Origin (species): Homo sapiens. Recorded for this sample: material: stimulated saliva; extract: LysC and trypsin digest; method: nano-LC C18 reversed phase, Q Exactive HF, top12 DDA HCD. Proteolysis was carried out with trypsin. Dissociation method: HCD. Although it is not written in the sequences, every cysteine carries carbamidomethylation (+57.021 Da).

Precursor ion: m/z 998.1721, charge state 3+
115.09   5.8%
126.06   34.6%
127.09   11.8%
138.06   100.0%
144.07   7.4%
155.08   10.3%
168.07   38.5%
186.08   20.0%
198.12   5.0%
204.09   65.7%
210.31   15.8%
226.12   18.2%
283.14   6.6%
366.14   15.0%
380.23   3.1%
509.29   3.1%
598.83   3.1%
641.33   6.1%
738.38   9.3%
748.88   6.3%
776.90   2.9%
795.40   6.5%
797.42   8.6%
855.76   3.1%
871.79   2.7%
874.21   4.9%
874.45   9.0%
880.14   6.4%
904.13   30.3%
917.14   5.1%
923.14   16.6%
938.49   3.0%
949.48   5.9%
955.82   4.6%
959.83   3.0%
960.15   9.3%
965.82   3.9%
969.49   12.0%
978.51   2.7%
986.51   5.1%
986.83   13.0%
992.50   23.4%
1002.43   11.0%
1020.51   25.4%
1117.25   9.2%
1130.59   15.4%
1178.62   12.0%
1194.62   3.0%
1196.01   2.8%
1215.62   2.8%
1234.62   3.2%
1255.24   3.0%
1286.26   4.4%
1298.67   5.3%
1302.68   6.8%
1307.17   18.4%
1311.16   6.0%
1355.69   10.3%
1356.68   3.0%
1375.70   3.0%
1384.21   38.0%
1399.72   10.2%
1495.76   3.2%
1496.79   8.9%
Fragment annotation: 198.12 a2; 226.12 b2; 283.14 b3; 380.23 internal-PPGK; 641.33 y6; 738.38 y7; 748.88 b15²⁺; 795.40 y8; 797.42 y16²⁺; 904.13 y27³⁺; 923.14 y28³⁺; 938.49 y19²⁺; 978.51 b20-NH3²⁺; 992.50 precursor-NH3³⁺; 1020.51 y10; 1130.59 y23²⁺; 1194.62 y24²⁺; 1298.67 y26-NH3²⁺; 1302.68 y13; 1307.17 y26²⁺; 1355.69 y27²⁺; 1375.70 y28-NH3²⁺; 1384.21 y28²⁺; 1399.72 y14; 1496.79 y15
Matches:
1. PQGPPQQGGNRPQGPPPPGKPQGPPPQGDK: probable
Molecular formula: C130H202N42O40; Monoisotopic mass: 2991.5063 Da; Error: -4.0 ppm; Intensity explained: 38%; Measured neutral mass: 2991.494 Da; Order taken from the database: P1-Q2, P5-Q6, G8-R11, P12-G14, P18-K20, P21-Q22, P25-K30